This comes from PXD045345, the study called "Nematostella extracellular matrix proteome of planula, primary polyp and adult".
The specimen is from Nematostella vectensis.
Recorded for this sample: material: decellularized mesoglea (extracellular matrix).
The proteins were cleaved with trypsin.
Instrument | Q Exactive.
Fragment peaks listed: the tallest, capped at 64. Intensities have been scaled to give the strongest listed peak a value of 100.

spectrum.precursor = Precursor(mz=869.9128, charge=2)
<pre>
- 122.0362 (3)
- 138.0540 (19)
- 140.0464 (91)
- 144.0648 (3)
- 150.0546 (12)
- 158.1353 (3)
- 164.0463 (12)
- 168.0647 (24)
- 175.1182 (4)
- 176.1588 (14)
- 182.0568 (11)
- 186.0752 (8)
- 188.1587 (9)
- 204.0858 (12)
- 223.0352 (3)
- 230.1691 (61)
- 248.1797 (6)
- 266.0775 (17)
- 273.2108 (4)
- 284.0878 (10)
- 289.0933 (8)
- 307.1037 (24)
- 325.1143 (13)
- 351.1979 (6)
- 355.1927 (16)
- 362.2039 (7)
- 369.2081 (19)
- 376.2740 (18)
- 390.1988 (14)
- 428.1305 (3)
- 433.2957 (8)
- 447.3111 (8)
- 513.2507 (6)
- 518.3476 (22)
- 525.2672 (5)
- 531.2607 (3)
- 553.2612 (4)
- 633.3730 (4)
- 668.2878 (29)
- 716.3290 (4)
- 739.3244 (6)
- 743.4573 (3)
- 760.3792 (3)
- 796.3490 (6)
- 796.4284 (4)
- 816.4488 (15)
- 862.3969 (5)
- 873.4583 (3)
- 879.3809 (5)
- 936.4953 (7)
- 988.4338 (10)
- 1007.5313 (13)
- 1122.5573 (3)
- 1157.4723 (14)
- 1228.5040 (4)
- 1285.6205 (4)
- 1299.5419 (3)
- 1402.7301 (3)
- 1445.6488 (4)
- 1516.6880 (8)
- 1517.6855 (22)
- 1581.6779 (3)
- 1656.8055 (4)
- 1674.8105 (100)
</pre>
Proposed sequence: (+229.16)-C(+57.02)YDAGM(+15.99)YDAAK(+229.16) - firm
Modifications: a TMT 6/10/11-plex tag on the N-terminus, carbamidomethylation on C1, oxidation on M6 and a TMT 6/10/11-plex tag on K11
Molecular formula: C69[13C]8H117N15[15N]2O24S2
Monoisotopic mass: 1737.8108 Da
Matched intensity: 30%
Bonds covered: 10 of 10
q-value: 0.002
Organism: Nematostella vectensis
Stretches of unproven order: none
Assignments: 230.17 intact tag, 362.20 a_1, 376.27 y_1, 390.20 b_1, 447.31 y_2, 518.35 y_3, 525.27 a_2, 553.26 b_2, 633.37 y_4, 668.29 b_3, 739.32 b_4, 796.35 b_5, 796.43 y_5, 879.38 b_6-CH4SO, 936.50 y_7-CH4SO, 1007.53 y_8-CH4SO, 1122.56 y_9-CH4SO, 1157.47 b_8-CH4SO, 1228.50 b_9-CH4SO, 1285.62 y_10-CH4SO, 1299.54 b_10-CH4SO